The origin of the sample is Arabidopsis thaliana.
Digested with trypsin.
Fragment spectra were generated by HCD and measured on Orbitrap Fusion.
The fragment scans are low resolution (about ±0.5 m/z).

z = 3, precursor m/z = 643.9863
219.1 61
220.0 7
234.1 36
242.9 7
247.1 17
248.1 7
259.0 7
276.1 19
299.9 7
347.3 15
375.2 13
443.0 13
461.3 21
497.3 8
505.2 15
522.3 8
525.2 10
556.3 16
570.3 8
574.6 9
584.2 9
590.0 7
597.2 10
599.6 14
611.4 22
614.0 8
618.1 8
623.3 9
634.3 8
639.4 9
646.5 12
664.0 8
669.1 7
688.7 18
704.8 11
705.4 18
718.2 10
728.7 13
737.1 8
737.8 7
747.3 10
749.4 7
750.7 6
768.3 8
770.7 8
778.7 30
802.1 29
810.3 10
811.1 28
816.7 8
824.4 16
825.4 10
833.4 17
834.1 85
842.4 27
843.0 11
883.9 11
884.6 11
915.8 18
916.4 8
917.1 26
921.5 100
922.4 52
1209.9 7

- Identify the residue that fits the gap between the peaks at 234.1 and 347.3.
  Observed difference: 113.2. Matching residue: leucine or isoleucine (L/I). Residue mass: 113.1.

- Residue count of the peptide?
  Residues: 16.

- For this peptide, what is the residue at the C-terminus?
  The residue is lysine (K).

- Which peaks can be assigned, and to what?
  234.1 y2; 347.3 y3; 824.4 y7; 921.5 y8; 461.3 y8(2+); 525.2 y9(2+); 639.4 y11(2+); 704.8 y12(2+); 778.7 y13(2+); 842.4 y14(2+); 916.4 y15(2+); 247.1 b2; 375.2 b3; 522.3 b4; 768.3 b6; 597.2 b10(2+); 833.4 y14-18(2+); 219.1 a2; 505.2 b8(2+) or b4-17; 883.9 b15-17(2+) or b15-18(2+); 825.4 y7+i; 922.4 y8+i

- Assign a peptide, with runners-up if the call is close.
  VFQM(+15.99)MDLKPSDQFISK - 0.95

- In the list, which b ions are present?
  b2, b3, b4, b6 and b10.

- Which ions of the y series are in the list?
  y2, y3, y7, y8, y9, y11, y12, y13, y14 and y15.

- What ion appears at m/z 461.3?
  The peak at m/z 461.3 is y8(2+): the last 8 residues (PSDQFISK), charge 2+.

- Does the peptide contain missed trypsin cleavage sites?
  The peptide contains none.